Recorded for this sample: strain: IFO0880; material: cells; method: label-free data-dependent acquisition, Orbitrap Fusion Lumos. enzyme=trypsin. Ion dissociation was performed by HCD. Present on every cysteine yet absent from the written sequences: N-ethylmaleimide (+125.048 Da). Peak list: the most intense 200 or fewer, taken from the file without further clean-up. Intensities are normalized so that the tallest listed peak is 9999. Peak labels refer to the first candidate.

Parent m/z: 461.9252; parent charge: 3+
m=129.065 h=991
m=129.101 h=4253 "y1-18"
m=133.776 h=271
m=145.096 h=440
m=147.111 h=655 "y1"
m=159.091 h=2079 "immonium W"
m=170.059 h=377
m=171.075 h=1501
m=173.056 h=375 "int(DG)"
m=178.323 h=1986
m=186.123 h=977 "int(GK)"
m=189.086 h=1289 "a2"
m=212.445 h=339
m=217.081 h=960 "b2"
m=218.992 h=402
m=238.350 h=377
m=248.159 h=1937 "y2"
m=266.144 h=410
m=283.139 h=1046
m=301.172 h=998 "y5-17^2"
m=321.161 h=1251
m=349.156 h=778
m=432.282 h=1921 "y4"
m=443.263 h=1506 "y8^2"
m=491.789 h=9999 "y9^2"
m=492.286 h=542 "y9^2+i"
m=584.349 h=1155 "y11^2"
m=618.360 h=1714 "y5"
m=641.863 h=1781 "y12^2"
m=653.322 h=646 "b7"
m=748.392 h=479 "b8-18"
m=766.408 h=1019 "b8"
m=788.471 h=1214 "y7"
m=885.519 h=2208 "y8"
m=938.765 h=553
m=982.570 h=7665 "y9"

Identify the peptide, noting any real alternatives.
#1 TDGKPPGLWAITK	firm